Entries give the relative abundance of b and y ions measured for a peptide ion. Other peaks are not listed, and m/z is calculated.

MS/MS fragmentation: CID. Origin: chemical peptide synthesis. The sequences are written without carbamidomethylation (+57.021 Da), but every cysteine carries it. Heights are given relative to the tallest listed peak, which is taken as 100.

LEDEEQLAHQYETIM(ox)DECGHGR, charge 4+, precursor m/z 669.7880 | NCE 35
(243.134,4) (b2),
(358.161,1) (b3),
(426.221,1) (y4),
(489.182,2) (y8++),
(583.575,5) (y14+++),
(586.251,2) (y5),
(596.248,2) (y10++),
(597.275,1) (b10++),
(607.254,4) (y15+++),
(644.949,3) (y16+++),
(660.769,12) (y11++),
(687.635,2) (y17+++),
(730.649,6) (y18+++),
(743.328,2) (b12++),
(773.664,7) (y19+++),
(806.330,10) (y13++),
(812.006,100) (y20+++),
(815.670,2) (b20+++),
(830.321,2) (y7),
(855.020,21) (y21+++),
(857.389,2) (b7),
(874.859,1) (y14++),
(910.378,3) (y15++),
(977.356,2) (y8)

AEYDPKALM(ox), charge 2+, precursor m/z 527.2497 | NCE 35
(166.053,40) (y1),
(201.087,36) (b2),
(279.137,10) (y2),
(288.165,2) (y5++),
(345.678,3) (y6++),
(350.174,2) (y3),
(364.150,13) (b3),
(388.185,4) (b7++),
(427.210,26) (y7++),
(444.727,17) (b8++),
(478.269,12) (y4),
(479.177,28) (b4),
(491.731,6) (y8++),
(575.322,58) (y5),
(576.230,13) (b5),
(690.349,30) (y6),
(704.325,2) (b6),
(775.362,10) (b7),
(853.412,100) (y7),
(888.446,61) (b8)

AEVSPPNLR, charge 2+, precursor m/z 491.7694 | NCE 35
(175.119,5) (y1),
(201.087,37) (b2),
(288.203,4) (y2),
(298.679,27) (y5++),
(300.155,29) (b3),
(342.195,5) (y6++),
(387.187,42) (b4),
(391.730,32) (y7++),
(402.246,2) (y3),
(456.251,7) (y8++),
(499.299,5) (y4),
(581.293,2) (b6),
(596.352,100) (y5),
(683.383,91) (y6),
(695.336,2) (b7),
(782.452,54) (y7),
(808.420,3) (b8)

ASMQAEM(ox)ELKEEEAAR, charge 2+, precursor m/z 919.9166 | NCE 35
(317.193,25) (y3),
(446.236,62) (y4),
(575.278,62) (y5),
(704.321,100) (y6),
(711.332,12) (y12++),
(775.362,25) (y13++),
(832.416,100) (y7),
(840.882,38) (y14++),
(884.398,25) (y15++),
(945.500,62) (y8),
(1007.417,12) (b9),
(1074.543,50) (y9),
(1221.578,62) (y10),
(1264.555,25) (b11),
(1350.621,25) (y11),
(1393.597,25) (b12),
(1421.658,38) (y12),
(1522.640,12) (b13),
(1664.714,12) (b15)

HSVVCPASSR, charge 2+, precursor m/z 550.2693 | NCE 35
(225.098,41) (b2),
(324.167,18) (b3),
(423.235,24) (b4),
(517.273,35) (y5),
(583.266,18) (b5),
(677.304,59) (y6),
(776.372,82) (y7),
(875.440,100) (y8),
(962.472,65) (y9)

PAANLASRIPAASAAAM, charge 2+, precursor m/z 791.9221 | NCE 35
(240.134,3) (b3),
(354.177,3) (b4),
(363.170,2) (y4),
(450.202,7) (y5),
(467.261,4) (b5),
(496.288,3) (b10++),
(521.239,5) (y6),
(523.277,2) (y11++),
(531.806,3) (b11++),
(538.298,2) (b6),
(558.795,1) (y12++),
(567.325,11) (b12++),
(592.276,1) (y7),
(610.841,14) (b13++),
(625.330,17) (b7),
(646.359,27) (b14++),
(681.878,87) (b15++),
(689.329,54) (y8),
(707.877,2) (y15++),
(717.397,100) (b16++),
(743.396,5) (y16++),
(781.432,8) (b8),
(802.413,4) (y9),
(894.516,97) (b9),
(958.514,4) (y10),
(991.568,4) (b10),
(1045.546,11) (y11),
(1062.605,13) (b11),
(1116.583,10) (y12),
(1133.643,27) (b12),
(1220.675,8) (b13),
(1229.667,1) (y13),
(1291.712,3) (b14),
(1343.710,1) (y14),
(1362.749,2) (b15)

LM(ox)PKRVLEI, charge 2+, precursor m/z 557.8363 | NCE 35
(243.641,4) (b4++),
(261.145,14) (y2),
(371.226,2) (b6++),
(427.768,45) (b7++),
(492.289,11) (b8++),
(501.294,23) (y8++),
(629.398,5) (y5),
(642.376,1) (b5),
(741.444,4) (b6),
(757.493,1) (y6),
(854.546,100) (y7)

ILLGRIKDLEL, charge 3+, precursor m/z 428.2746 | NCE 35
(227.175,10) (b2),
(472.282,5) (y8++),
(528.824,100) (y9++),
(576.361,12) (b10++),
(585.366,22) (y10++)

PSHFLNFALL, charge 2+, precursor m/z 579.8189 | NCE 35
(185.092,2) (b2),
(245.186,17) (y2),
(316.223,3) (y3),
(322.151,1) (b3),
(422.211,3) (b7++),
(457.730,52) (b8++),
(463.292,9) (y4),
(469.219,6) (b4),
(514.272,100) (b9++),
(690.419,3) (y6),
(696.346,19) (b6),
(837.487,1) (y7),
(843.415,11) (b7),
(914.452,47) (b8),
(1027.536,9) (b9)

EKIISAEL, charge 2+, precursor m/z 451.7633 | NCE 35
(132.102,11) (y1),
(258.145,2) (b2),
(261.145,23) (y2),
(332.182,9) (y3),
(371.229,5) (b3),
(386.216,6) (b7++),
(387.242,3) (y7++),
(419.214,100) (y4),
(484.313,33) (b4),
(532.298,13) (y5),
(571.345,3) (b5),
(642.382,5) (b6),
(645.382,15) (y6),
(771.425,27) (b7)

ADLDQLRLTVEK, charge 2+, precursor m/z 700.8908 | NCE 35
(276.155,3) (y2),
(375.224,3) (y3),
(415.182,2) (b4),
(429.774,1) (y7++),
(476.271,3) (y4),
(493.803,16) (y8++),
(513.783,1) (b9++),
(551.317,4) (y9++),
(589.356,2) (y5),
(607.859,100) (y10++),
(627.838,1) (b11++),
(656.325,3) (b6),
(665.372,3) (y11++),
(745.457,4) (y6),
(812.426,4) (b7),
(858.541,4) (y7),
(925.510,3) (b8),
(986.599,4) (y8),
(1026.558,7) (b9),
(1101.626,2) (y9),
(1125.626,14) (b10),
(1254.669,17) (b11)